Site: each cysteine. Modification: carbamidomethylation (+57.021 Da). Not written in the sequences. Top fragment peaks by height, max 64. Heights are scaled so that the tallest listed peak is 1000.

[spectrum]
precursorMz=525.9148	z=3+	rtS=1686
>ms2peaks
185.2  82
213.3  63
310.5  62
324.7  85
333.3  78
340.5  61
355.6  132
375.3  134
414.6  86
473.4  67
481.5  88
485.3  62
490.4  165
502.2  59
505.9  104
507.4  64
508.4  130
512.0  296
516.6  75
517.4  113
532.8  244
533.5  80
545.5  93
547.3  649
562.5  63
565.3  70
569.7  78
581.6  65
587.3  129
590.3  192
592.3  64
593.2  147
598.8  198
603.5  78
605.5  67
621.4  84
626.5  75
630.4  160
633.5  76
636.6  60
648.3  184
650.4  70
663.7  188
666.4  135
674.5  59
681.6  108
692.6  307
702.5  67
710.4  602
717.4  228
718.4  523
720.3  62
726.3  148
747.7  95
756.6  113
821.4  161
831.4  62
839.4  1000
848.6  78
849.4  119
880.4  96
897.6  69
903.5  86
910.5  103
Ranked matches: {"YSISNTAEYGDVTR": "99%"}
Modifications: none
Formula: C67H102N18O26
Precursor mass error: +0.8 ppm
Explained intensity: 43%
Assigned peaks:
375.3,y3
473.4,y4-NH3
490.4,y4
547.3,y5
565.3,b5
592.3,b11-H2O 2+
648.3,b6-H2O
663.7,y12 2+
666.4,b6
692.6,b13-H2O 2+
710.4,y6
720.3,b7-NH3
821.4,y7-H2O
839.4,y7
849.4,b8-NH3
910.5,y8

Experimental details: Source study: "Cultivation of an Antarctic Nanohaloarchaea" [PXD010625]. Cell pellet bead-beaten in RIPA buffer; proteins separated on 3-8% Tris-acetate gel, silver-stained, sliced by size range, reduced, alkylated, trypsin-digested in gel; nanoLC-MS/MS on Orbitrap Fusion Lumos. Recorded for this sample: run type: fraction series; organism: Candidatus Nanohaloarchaeum antarcticus with Halorubrum lacusprofundi (enrichment co-culture); material: cells (whole cell protein extract); extract: SDS-PAGE gel slice, in-gel trypsin digest; fraction: gel slice below 52 kDa. Peptides were generated by digestion with trypsin. Instrument of acquisition: Orbitrap Fusion Lumos. Fragment tolerance: 0.5 m/z.